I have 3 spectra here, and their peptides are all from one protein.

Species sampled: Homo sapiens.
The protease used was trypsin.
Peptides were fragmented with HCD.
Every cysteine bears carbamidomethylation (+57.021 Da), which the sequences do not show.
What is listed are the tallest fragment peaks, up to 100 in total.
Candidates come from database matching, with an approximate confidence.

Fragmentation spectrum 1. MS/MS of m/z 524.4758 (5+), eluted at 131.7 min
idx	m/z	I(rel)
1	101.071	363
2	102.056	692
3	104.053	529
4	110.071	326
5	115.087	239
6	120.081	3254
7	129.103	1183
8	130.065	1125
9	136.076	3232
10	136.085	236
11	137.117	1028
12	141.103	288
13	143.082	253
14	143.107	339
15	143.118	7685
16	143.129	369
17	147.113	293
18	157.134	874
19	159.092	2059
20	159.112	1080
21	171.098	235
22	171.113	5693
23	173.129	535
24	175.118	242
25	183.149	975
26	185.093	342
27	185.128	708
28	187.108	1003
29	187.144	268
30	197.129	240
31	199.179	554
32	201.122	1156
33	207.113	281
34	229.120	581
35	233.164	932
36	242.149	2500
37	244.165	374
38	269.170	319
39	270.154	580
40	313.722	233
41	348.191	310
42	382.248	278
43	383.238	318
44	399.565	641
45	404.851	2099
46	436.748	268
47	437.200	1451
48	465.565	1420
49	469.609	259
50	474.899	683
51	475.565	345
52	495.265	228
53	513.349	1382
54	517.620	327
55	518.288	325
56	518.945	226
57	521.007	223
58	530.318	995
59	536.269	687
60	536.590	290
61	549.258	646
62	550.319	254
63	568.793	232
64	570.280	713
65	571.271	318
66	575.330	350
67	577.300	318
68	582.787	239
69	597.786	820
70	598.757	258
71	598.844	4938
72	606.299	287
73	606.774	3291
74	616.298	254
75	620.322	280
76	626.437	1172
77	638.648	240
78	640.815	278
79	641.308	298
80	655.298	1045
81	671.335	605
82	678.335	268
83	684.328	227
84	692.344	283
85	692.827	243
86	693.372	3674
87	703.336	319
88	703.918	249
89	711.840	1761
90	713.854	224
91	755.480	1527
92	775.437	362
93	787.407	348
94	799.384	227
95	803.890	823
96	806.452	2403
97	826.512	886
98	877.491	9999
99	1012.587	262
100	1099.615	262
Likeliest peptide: WREGTKDSHDPLPSWAELLRPK (99%)
Interpreted peaks: 102.06 imm(E) | 110.07 imm(H) | 129.10 y1-H2O | 147.11 y1 | 159.09 imm(W) | 244.17 y2 | 313.72 y5++ | 383.24 y3-NH3 | 399.57 y10+++ | 404.85 b10+++ | 437.20 b11+++ | 469.61 y12+++ | 474.90 b12+++ | 513.35 y4 | 536.27 b14+++ | 549.26 b9++ | 550.32 y9++ | 598.84 y10++ | 606.77 b10++ | 626.44 y5 | 655.30 b11++ | 703.34 b12-NH3++ | 703.92 y12++ | 711.84 b12++ | 755.48 y6 | 803.89 b14++ | 826.51 y7 | 1012.59 y8 | 1099.62 y9

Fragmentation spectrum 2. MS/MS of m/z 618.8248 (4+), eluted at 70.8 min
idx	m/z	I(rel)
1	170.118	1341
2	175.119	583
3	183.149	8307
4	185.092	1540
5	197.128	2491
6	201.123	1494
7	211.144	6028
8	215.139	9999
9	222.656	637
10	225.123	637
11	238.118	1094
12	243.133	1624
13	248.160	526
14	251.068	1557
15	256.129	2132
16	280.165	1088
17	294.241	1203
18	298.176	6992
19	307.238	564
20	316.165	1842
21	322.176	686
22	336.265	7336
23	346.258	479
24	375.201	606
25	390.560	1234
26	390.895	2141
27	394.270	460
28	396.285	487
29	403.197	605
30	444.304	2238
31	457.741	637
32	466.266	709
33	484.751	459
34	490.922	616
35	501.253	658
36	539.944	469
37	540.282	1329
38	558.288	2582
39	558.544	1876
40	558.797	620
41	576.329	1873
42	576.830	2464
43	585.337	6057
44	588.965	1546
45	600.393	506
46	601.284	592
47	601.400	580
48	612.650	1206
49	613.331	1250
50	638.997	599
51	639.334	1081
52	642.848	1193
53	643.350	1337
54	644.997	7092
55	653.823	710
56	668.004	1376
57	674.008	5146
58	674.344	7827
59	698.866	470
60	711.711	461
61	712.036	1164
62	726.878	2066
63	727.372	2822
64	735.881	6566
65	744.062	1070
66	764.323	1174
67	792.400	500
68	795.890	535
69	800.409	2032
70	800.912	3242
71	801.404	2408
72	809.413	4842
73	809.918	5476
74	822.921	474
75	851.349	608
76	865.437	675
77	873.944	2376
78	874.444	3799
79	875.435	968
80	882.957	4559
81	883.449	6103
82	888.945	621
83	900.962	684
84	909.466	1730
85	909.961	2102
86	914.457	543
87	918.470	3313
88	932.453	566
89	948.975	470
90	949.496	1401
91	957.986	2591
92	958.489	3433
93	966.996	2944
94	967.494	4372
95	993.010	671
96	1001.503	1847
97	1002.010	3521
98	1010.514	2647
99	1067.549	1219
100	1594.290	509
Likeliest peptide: ELPLSPAFFGEDGIFRHDRLR (99%)
Interpreted peaks: 175.12 y1 | 183.15 int. LP-CO | 185.09 int. SP | 201.12 int. LS | 211.14 int. LP | 215.14 a2 | 222.66 y3++ | 225.12 b2-H2O | 238.12 int. SPA-H2O | 243.13 b2 | 256.13 int. SPA | 280.17 y4++ | 298.18 int. PLS | 316.17 int. PAF | 322.18 b3-H2O | 390.56 y9+++ | 403.20 int. SPAF | 444.30 y3 | 466.27 int. PLSPA | 490.92 y12+++ | 539.94 y13+++ | 576.33 y9-H2O++ | 576.83 y9-NH3++ | 585.34 y9++ | 588.97 y14+++ | 612.65 y15+++ | 613.33 int. PLSPAF | 642.85 y10++ | 643.35 y10++ isotope | 645.00 y16+++ | 674.01 y17+++ | 674.34 y17+++ isotope | 698.87 y11-NH3++ | 711.71 y18+++ | 726.88 y12-H2O++ | 727.37 y12-NH3++ | 735.88 y12++ | 744.06 y19+++ | 800.41 y13-H2O++ | 800.91 y13-NH3++ | 809.41 y13++ | 809.92 y13++ isotope | 873.94 y14-H2O++ | 874.44 y14-NH3++ | 882.96 y14++ | 888.95 b16++ | 909.47 y15-H2O++ | 909.96 y15-NH3++ | 918.47 y15++ | 948.98 b17-NH3++ | 957.99 y16-H2O++ | 958.49 y16-NH3++ | 967.00 y16++ | 967.49 y16++ isotope | 1001.50 y17-H2O++ | 1002.01 y17-NH3++ | 1010.51 y17++

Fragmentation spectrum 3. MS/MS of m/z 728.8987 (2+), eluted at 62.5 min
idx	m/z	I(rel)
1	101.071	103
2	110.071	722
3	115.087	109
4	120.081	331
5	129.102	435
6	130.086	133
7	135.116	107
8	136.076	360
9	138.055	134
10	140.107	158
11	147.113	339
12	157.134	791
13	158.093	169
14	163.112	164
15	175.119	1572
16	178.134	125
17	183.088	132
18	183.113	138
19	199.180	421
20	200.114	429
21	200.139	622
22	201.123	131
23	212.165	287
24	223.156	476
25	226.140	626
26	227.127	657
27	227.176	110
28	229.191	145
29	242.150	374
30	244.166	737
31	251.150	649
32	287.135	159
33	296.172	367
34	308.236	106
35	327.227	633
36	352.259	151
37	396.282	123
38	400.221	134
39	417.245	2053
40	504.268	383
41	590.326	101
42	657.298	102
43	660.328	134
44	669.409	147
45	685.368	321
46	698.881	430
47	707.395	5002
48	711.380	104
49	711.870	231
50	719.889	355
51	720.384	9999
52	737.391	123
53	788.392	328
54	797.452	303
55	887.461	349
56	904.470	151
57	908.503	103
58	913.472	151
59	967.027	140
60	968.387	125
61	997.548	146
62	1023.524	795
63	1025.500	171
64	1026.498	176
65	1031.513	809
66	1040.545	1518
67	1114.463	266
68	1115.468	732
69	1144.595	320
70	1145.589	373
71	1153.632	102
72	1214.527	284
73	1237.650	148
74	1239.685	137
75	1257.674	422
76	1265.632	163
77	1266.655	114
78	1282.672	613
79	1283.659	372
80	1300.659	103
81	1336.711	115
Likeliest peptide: [Carbamyl]-RLLGSVQQDLER (99%)
Interpreted peaks: 101.07 imm(Q) | 158.09 y1-NH3 | 175.12 y1 | 199.18 int. LL-CO | 200.11 b1 | 227.18 int. LL | 287.14 y2-NH3 | 296.17 b2-NH3 | 400.22 y3-NH3 | 417.25 y3 | 660.33 y5 | 669.41 b6 | 719.89 precursor-H2O++ | 720.38 precursor-NH3++ | 788.39 y6 | 797.45 b7 | 887.46 y7 | 908.50 b8-NH3 | 1023.52 b9-NH3 | 1031.51 y9 | 1040.55 b9 | 1144.60 y10 | 1145.59 y10 isotope | 1153.63 b10 | 1239.69 y11-H2O | 1257.67 y11 | 1265.63 b11-NH3 | 1282.67 b11

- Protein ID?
  Pre-B-cell leukemia transcription factor-interacting protein 1 (PBXIP1, Q96AQ6).

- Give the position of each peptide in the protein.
  RLLGSVQQDLER (403-414), WREGTKDSHDPLPSWAELLRPK (560-581), ELPLSPAFFGEDGIFRHDRLR (635-655).

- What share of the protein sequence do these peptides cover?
  Covered: 55 of 731 residues = 8%.